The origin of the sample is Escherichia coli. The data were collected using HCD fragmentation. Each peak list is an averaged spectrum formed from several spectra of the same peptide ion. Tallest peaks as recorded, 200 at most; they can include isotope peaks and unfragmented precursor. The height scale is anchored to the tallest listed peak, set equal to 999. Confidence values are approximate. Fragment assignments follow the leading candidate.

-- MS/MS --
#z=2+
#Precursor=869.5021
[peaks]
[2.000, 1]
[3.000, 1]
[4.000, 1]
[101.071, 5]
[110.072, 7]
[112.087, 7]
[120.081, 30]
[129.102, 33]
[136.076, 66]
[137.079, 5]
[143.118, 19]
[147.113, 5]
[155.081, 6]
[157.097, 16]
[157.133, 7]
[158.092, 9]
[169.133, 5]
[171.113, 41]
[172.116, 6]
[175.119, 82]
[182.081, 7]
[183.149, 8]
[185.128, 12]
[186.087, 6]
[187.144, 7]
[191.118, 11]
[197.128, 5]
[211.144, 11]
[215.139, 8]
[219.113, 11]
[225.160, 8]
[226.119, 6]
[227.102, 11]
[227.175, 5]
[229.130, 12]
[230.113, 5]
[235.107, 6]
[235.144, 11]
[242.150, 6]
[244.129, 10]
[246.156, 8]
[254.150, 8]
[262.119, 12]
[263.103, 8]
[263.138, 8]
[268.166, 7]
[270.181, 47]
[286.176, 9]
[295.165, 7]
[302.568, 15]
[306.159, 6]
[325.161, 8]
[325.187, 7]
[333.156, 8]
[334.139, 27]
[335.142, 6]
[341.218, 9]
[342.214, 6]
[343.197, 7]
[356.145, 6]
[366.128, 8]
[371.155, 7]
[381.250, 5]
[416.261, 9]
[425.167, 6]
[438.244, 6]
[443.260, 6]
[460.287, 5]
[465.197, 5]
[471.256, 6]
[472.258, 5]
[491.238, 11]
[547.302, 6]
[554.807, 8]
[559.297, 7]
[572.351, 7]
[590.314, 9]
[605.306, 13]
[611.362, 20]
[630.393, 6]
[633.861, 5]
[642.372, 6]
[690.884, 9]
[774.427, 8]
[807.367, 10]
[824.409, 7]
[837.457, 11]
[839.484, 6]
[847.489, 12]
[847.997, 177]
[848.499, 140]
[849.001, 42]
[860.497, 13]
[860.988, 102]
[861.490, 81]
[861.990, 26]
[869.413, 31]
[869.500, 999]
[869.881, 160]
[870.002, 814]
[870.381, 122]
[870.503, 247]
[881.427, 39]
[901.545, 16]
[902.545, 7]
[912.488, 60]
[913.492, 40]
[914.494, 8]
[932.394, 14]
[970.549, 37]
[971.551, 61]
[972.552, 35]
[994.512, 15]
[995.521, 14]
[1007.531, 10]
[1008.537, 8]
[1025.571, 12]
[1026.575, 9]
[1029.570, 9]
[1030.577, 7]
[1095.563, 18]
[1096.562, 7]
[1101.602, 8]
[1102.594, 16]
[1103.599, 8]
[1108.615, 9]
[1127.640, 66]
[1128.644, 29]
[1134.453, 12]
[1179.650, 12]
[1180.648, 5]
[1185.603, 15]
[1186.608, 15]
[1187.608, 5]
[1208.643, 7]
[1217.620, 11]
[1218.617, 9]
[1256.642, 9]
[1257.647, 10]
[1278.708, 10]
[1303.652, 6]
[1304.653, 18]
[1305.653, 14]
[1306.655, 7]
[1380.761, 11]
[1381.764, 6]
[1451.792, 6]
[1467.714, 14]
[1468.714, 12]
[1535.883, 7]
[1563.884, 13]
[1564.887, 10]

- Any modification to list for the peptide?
  Yes, the peptide carries carbamylation on the N-terminus.

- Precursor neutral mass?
  In daltons, 1736.990, from (m/z − 1.00728) × 2.

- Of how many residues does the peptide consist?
  It contains 16 residues.

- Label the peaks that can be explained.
  175.119 y1 +R, 246.156 y2 +A, 460.287 y4 +TL, 630.393 y6 +AV, 901.545 y9 +SAL, 1127.640 y11 +PE, 642.372 y12²⁺ +R, 157.097 b1 +[Carbamyl]-L, 270.181 b2 +L, 341.218 b3 +A, 611.362 b5 +NR, 837.457 b7 +PE, 1108.615 b10 +SAL, 554.807 b10²⁺, 1179.650 b11 +A, 1278.708 b12 +V, 1563.884 b15 +TLA, 158.092 y1-NH3, 229.130 y2-NH3, 342.214 y3-NH3, 443.260 y4-NH3, 633.861 y12-NH3²⁺, 1380.761 y13-NH3, 690.884 y13-NH3²⁺, 1451.792 y14-NH3, 129.102 a1, 1535.883 a15, 860.497 precursor-H2O²⁺, 860.988 precursor-NH3²⁺, 869.500 precursor²⁺, 268.166 int. TLA-H2O, 286.176 int. TLA, 343.197 int. SALA, 112.087 immonium R-NH3, 861.490 precursor-NH3²⁺ iso1, 861.990 precursor-NH3²⁺ iso2, 870.002 precursor²⁺ iso1, 870.503 precursor²⁺ iso2, 902.545 y9 iso1, 1128.644 y11 iso1, 1180.648 b11 iso1, 1381.764 y13-NH3 iso1, 1564.887 b15 iso1

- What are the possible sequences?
  [Carbamyl]-LLANRPESALAVTLAR (confidence 99%)

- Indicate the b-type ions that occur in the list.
  b1, b2, b3, b5, b7, b10, b11, b12 and b15.

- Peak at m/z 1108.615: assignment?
  The peak at m/z 1108.615 is the ion b10, which here means the first 10 residues (LLANRPESAL), charge 1+.